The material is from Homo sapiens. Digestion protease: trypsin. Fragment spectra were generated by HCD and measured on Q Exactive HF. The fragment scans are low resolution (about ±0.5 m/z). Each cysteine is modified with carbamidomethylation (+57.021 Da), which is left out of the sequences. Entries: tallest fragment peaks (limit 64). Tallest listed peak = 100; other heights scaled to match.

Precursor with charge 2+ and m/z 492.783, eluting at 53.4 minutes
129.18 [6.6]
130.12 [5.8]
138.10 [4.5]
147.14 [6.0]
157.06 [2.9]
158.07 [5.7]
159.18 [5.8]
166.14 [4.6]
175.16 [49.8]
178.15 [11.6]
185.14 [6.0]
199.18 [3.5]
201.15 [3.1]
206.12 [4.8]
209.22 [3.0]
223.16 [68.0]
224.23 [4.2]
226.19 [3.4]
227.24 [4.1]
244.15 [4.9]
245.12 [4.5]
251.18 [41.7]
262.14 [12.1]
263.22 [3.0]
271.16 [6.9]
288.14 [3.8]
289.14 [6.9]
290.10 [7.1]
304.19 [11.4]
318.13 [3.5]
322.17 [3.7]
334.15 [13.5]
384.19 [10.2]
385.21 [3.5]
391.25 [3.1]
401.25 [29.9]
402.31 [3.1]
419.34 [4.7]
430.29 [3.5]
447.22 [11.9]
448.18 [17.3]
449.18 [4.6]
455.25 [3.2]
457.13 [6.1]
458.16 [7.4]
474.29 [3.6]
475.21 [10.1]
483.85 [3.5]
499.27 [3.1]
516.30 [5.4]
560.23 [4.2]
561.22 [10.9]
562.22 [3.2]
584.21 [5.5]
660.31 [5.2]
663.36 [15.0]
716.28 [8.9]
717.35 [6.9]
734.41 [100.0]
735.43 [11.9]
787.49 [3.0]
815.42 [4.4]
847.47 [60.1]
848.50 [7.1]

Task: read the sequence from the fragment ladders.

The 2+ precursor ion, m/z 492.783, has neutral mass 983.551 Da.

We read the y series from the C-terminus, starting from water plus a proton (19.018):
y1 175.16: +156.14 = R
y2 288.14: +112.98 = L/I
y3 401.25: +113.11 = L/I
y4 516.30: +115.05 = D
y5 663.36: +147.06 = F
y6 734.41: +71.05 = A
y7 847.47: +113.06 = L/I
Remainder from the last y ion to MH+: 137.09 = H

We read the b series from the N-terminus, starting from a proton (1.007):
b2 251.18: +250.17 = maybe H + L/I, or S + Y; order not shown
b3 322.17: +70.99 = A
b5 584.21: +262.04 = maybe D + F, or D + M(+15.99), or M + M, or V + Y; order not shown
MH+ - H2O - last b ion: 382.34 = an unresolved gap

Match: HLAFDILR, calculated mass 983.555 Da. Telling L from I takes more than these masses.

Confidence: 0.99
Peak identities:
- 157.06: y1-18
- 158.07: y1-17
- 175.16: y1
- 223.16: a2
- 251.18: b2
- 271.16: y2-17
- 288.14: y2
- 304.19: b3-18
- 322.17: b3
- 384.19: y3-17
- 385.21: y3-17 isotope
- 401.25: y3
- 402.31: y3 isotope
- 499.27: y4-17
- 516.30: y4
- 584.21: b5
- 663.36: y5
- 734.41: y6
- 735.43: y6 isotope
- 847.47: y7
- 848.50: y7 isotope